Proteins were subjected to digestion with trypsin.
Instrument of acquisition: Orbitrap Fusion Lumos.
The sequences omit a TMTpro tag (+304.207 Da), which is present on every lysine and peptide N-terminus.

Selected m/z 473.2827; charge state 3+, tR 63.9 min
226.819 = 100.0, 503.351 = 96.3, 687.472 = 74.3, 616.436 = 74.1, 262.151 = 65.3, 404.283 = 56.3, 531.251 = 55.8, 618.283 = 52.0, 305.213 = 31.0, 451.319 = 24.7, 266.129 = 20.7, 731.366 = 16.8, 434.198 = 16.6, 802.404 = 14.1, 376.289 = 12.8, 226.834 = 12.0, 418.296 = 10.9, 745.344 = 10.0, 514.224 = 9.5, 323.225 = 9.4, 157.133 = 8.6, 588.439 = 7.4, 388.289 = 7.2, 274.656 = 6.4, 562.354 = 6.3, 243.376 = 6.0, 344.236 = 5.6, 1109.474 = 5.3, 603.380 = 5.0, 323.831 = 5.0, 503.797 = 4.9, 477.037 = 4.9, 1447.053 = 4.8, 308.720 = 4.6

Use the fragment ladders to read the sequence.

With m/z 473.2827 and charge 3+, the precursor has a neutral mass of 1416.826 Da.

y ions, from the C-terminus, starting at water plus a proton (19.018):
y2 262.151: +243.133 = a gap, perhaps R + S
y4 434.198: +172.047 = a gap, perhaps D + G
y5 531.251: +97.053 = P
y6 618.283: +87.032 = S
y7 731.366: +113.083 = L/I
y8 802.404: +71.038 = A
Gap from the last y ion to MH+: 615.43 = unidentified residues

The b series goes from the N-terminus, and its starting value is a proton (1.007):
b1 404.283: +403.276 = V with the terminal +304.21
b2 503.351: +99.068 = V
b3 616.436: +113.085 = L/I
b4 687.472: +71.036 = A

That gives VVLALSP(172.047 Da)(243.133 Da); these steps do not settle the rest. Mass does not tell L from I, so L stands for either.

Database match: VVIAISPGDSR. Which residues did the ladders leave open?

- GD: calculated 172.048, observed 172.047
- SR: calculated 243.133, observed 243.133
The whole peptide comes to 1416.826 Da, against 1416.826 measured.

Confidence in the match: confident
Peak annotations:
- y2, 262.151
- y4, 434.198
- y5, 531.251
- y5^2, 266.129
- y6, 618.283
- y7, 731.366
- y8, 802.404
- b1, 404.283
- b2, 503.351
- b3, 616.436
- b4, 687.472
- y5-NH3, 514.224
- a1, 376.289
- a3, 588.439
- cleaved tag, 305.213